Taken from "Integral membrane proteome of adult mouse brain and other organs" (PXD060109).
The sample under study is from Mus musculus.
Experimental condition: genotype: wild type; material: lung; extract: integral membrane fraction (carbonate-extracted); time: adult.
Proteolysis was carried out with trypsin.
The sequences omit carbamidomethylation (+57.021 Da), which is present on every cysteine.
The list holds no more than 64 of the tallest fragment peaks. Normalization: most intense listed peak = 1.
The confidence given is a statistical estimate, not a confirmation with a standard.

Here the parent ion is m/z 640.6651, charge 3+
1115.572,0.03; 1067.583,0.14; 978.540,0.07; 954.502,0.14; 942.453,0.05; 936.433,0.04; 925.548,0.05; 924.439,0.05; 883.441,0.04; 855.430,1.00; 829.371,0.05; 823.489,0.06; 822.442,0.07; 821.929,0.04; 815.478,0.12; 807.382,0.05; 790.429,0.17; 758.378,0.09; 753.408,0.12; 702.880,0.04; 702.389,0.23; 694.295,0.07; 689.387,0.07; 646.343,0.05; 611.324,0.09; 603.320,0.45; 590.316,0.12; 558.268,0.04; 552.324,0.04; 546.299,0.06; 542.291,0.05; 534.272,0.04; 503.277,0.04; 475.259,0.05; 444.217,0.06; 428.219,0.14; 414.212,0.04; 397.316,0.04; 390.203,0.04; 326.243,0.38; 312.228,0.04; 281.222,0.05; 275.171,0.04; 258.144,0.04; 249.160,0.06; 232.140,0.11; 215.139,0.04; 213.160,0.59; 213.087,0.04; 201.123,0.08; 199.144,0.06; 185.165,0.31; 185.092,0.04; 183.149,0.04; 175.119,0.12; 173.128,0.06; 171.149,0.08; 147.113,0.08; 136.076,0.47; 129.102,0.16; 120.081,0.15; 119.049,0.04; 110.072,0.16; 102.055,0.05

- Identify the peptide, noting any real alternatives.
  ETLENQNLYLVGASNVR
Reliability: 0.99

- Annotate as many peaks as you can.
  - immonium Y, 136.076
- y6, 603.320
- y7, 702.389
- y1, 175.119
- y8, 815.478
- y9, 978.540
- y5, 546.299
- b8, 942.453
- b8-H2O, 924.439
- y4, 475.259
- b7, 829.371
- a1, 102.055
- b2-H2O, 213.087
Another precursor seems to contribute: IVIVPSLNPDGR [z=2] - b2 213.160, y2 232.140, b3 326.243, y4 444.217, y7 758.378, y8 855.430, y9 954.502, y10 1067.583